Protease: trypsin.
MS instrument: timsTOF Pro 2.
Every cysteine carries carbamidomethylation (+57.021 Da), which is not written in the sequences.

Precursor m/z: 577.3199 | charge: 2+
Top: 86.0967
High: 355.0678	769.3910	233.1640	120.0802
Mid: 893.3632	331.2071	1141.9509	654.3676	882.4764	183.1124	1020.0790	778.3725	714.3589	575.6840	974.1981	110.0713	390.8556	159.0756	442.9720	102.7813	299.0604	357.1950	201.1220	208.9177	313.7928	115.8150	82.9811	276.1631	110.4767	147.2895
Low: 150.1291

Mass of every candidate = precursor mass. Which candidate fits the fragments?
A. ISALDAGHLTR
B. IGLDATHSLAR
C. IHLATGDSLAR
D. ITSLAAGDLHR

Answer: A
Matched fragment ions of the b and y series: 5 for A, 0 for B, 0 for C and 0 for D.

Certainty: 99%
Matched peaks: 86.0967 (Imm-L/I) | 110.0713 (Imm-H) | 159.0756 (internal-SA) | 183.1124 (b2-H2O) | 201.1220 (b2) | 276.1631 (y2) | 654.3676 (y6) | 769.3910 (y7) | 882.4764 (y8)